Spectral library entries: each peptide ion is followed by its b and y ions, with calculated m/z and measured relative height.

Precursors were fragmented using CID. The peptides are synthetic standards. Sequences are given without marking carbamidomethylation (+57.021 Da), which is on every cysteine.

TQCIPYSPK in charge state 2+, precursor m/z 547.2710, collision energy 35
1. (230.114, 291) (b2)
2. (244.166, 46) (y2)
3. (296.160, 1) (y5 2+)
4. (331.198, 56) (y3)
5. (352.703, 1) (y6 2+)
6. (390.144, 150) (b3)
7. (432.718, 13) (y7 2+)
8. (494.261, 15) (y4)
9. (496.747, 37) (y8 2+)
10. (503.228, 220) (b4)
11. (591.314, 731) (y5)
12. (600.281, 4) (b5)
13. (704.398, 229) (y6)
14. (763.344, 28) (b6)
15. (850.376, 48) (b7)
16. (864.428, 999) (y7)
17. (947.429, 2) (b8)
18. (992.487, 2) (y8)

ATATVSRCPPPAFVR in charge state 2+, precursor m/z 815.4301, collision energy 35
1. (244.129, 9) (b3)
2. (274.187, 7) (y2)
3. (344.193, 5) (b7 2+)
4. (345.177, 17) (b4)
5. (392.229, 5) (y7 2+)
6. (421.256, 29) (y3)
7. (424.208, 16) (b8 2+)
8. (444.245, 35) (b5)
9. (472.245, 17) (y8 2+)
10. (472.735, 24) (b9 2+)
11. (492.293, 77) (y4)
12. (521.261, 25) (b10 2+)
13. (531.277, 19) (b6)
14. (550.295, 22) (y9 2+)
15. (569.787, 46) (b11 2+)
16. (589.346, 70) (y5)
17. (593.811, 49) (y10 2+)
18. (605.306, 53) (b12 2+)
19. (643.345, 52) (y11 2+)
20. (678.840, 46) (b13 2+)
21. (686.398, 122) (y6)
22. (687.378, 251) (b7)
23. (693.869, 48) (y12 2+)
24. (728.374, 42) (b14 2+)
25. (729.388, 43) (y13 2+)
26. (783.451, 999) (y7)
27. (847.409, 251) (b8)
28. (943.482, 302) (y8)
29. (944.462, 150) (b9)
30. (1041.515, 21) (b10)
31. (1099.583, 13) (y9)
32. (1138.567, 12) (b11)
33. (1186.615, 13) (y10)
34. (1209.604, 115) (b12)
35. (1285.683, 3) (y11)
36. (1356.673, 61) (b13)
37. (1386.731, 1) (y12)
38. (1455.741, 148) (b14)
39. (1457.768, 6) (y13)

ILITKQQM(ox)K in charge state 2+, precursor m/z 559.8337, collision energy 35
1. (227.175, 311) (b2)
2. (275.636, 5) (y4 2+)
3. (285.205, 4) (b5 2+)
4. (294.148, 32) (y2)
5. (339.684, 20) (y5 2+)
6. (340.259, 73) (b3)
7. (349.234, 3) (b6 2+)
8. (390.208, 89) (y6 2+)
9. (413.263, 31) (b7 2+)
10. (422.207, 29) (y3)
11. (441.307, 74) (b4)
12. (446.750, 999) (y7 2+)
13. (486.781, 53) (b8 2+)
14. (503.292, 419) (y8 2+)
15. (550.265, 758) (y4)
16. (569.402, 22) (b5)
17. (678.360, 185) (y5)
18. (697.461, 67) (b6)
19. (779.408, 589) (y6)
20. (825.519, 46) (b7)
21. (892.492, 494) (y7)
22. (972.555, 66) (b8)
23. (1005.576, 17) (y8)

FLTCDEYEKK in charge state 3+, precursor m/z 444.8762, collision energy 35
1. (138.108, 5) (y2 2+)
2. (147.113, 5) (y1)
3. (261.160, 76) (b2)
4. (275.208, 13) (y2)
5. (284.160, 19) (y4 2+)
6. (348.682, 22) (y5 2+)
7. (362.207, 7) (b3)
8. (404.250, 6) (y3)
9. (406.195, 7) (y6 2+)
10. (486.211, 29) (y7 2+)
11. (522.238, 4) (b4)
12. (536.734, 999) (y8 2+)
13. (567.314, 15) (y4)
14. (593.276, 173) (y9 2+)
15. (593.758, 173) (b9 2+)
16. (637.265, 11) (b5)
17. (696.356, 4) (y5)
18. (766.308, 7) (b6)
19. (811.383, 5) (y6)
20. (929.371, 1) (b7)
21. (971.414, 1) (y7)
22. (1058.414, 6) (b8)

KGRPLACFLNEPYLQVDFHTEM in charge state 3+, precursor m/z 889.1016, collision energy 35
1. (279.101, 11) (y2)
2. (312.203, 5) (b6 2+)
3. (342.225, 15) (b3)
4. (380.149, 30) (y3)
5. (390.155, 5) (y6 2+)
6. (392.218, 15) (b7 2+)
7. (439.278, 7) (b4)
8. (439.689, 7) (y7 2+)
9. (465.753, 49) (b8 2+)
10. (517.208, 70) (y4)
11. (522.295, 142) (b9 2+)
12. (552.362, 41) (b5)
13. (560.261, 12) (y9 2+)
14. (579.316, 212) (b10 2+)
15. (623.399, 66) (b6)
16. (643.837, 960) (b11 2+)
17. (664.276, 231) (y5)
18. (690.319, 293) (y11 2+)
19. (692.364, 160) (b12 2+)
20. (773.895, 270) (b13 2+)
21. (779.303, 223) (y6)
22. (783.429, 63) (b7)
23. (811.861, 31) (y13 2+)
24. (830.437, 553) (b14 2+)
25. (868.403, 79) (y14 2+)
26. (878.371, 179) (y7)
27. (894.467, 55) (b15 2+)
28. (930.498, 74) (b8)
29. (941.938, 19) (y15 2+)
30. (944.001, 302) (b16 2+)
31. (1001.514, 999) (b17 2+)
32. (1006.430, 148) (y8)
33. (1021.953, 14) (y16 2+)
34. (1043.582, 148) (b9)
35. (1057.472, 25) (y17 2+)
36. (1075.049, 219) (b18 2+)
37. (1114.014, 9) (y18 2+)
38. (1119.514, 172) (y9)
39. (1143.578, 353) (b19 2+)
40. (1157.625, 100) (b10)
41. (1162.540, 25) (y19 2+)
42. (1194.102, 63) (b20 2+)
43. (1240.590, 15) (y20 2+)
44. (1258.623, 70) (b21 2+)
45. (1269.101, 56) (y21 2+)
46. (1282.577, 58) (y10)
47. (1286.667, 355) (b11)
48. (1379.630, 470) (y11)
49. (1383.720, 6) (b12)
50. (1508.673, 37) (y12)
51. (1546.783, 7) (b13)
52. (1622.716, 37) (y13)
53. (1659.868, 10) (b14)
54. (1735.800, 6) (y14)
55. (1882.868, 1) (y15)

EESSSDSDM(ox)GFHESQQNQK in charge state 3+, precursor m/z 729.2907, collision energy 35
1. (259.092, 20) (b2)
2. (259.140, 20) (y4 2+)
3. (275.171, 6) (y2)
4. (323.169, 2) (y5 2+)
5. (346.124, 7) (b3)
6. (389.214, 25) (y3)
7. (431.207, 4) (y7 2+)
8. (433.157, 3) (b4)
9. (499.736, 197) (y8 2+)
10. (517.273, 22) (y4)
11. (520.189, 11) (b5)
12. (573.270, 29) (y9 2+)
13. (601.781, 249) (y10 2+)
14. (635.216, 9) (b6)
15. (645.331, 37) (y5)
16. (675.299, 170) (y11 2+)
17. (722.247, 4) (b7)
18. (732.363, 7) (y6)
19. (732.812, 7) (y12 2+)
20. (776.328, 710) (y13 2+)
21. (833.842, 890) (y14 2+)
22. (837.274, 9) (b8)
23. (861.406, 15) (y7)
24. (877.358, 999) (y15 2+)
25. (899.329, 2) (b16 2+)
26. (920.874, 371) (y16 2+)
27. (956.350, 10) (b17 2+)
28. (964.390, 559) (y17 2+)
29. (984.310, 1) (b9)
30. (998.465, 7) (y8)
31. (1020.380, 2) (b18 2+)
32. (1028.911, 3) (y18 2+)
33. (1041.331, 1) (b10)
34. (1145.533, 1) (y9)
35. (1188.400, 3) (b11)
36. (1202.555, 3) (y10)
37. (1349.590, 1) (y11)

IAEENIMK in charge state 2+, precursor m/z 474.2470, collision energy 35
1. (147.113, 35) (y1)
2. (185.128, 216) (b2)
3. (253.144, 1) (y4 2+)
4. (278.153, 59) (y2)
5. (314.171, 35) (b3)
6. (317.665, 1) (y5 2+)
7. (382.186, 17) (y6 2+)
8. (391.237, 15) (y3)
9. (417.705, 32) (y7 2+)
10. (443.214, 40) (b4)
11. (505.280, 43) (y4)
12. (557.257, 16) (b5)
13. (634.323, 142) (y5)
14. (670.341, 25) (b6)
15. (763.365, 999) (y6)
16. (801.381, 60) (b7)
17. (834.403, 319) (y7)

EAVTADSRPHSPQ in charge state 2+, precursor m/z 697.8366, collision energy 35
1. (201.087, 31) (b2)
2. (244.129, 483) (y2)
3. (300.155, 47) (b3)
4. (331.161, 205) (y3)
5. (401.203, 39) (b4)
6. (404.707, 47) (y7 2+)
7. (462.220, 12) (y8 2+)
8. (468.220, 25) (y4)
9. (472.240, 36) (b5)
10. (497.739, 55) (y9 2+)
11. (532.760, 53) (b10 2+)
12. (548.263, 616) (y10 2+)
13. (565.273, 464) (y5)
14. (576.276, 145) (b11 2+)
15. (587.267, 151) (b6)
16. (597.797, 413) (y11 2+)
17. (624.802, 193) (b12 2+)
18. (633.315, 66) (y12 2+)
19. (674.299, 34) (b7)
20. (721.374, 126) (y6)
21. (808.406, 647) (y7)
22. (830.400, 708) (b8)
23. (923.433, 539) (y8)
24. (927.453, 32) (b9)
25. (994.470, 330) (y9)
26. (1064.512, 499) (b10)
27. (1095.518, 385) (y10)
28. (1151.544, 999) (b11)
29. (1194.586, 20) (y11)
30. (1248.597, 2) (b12)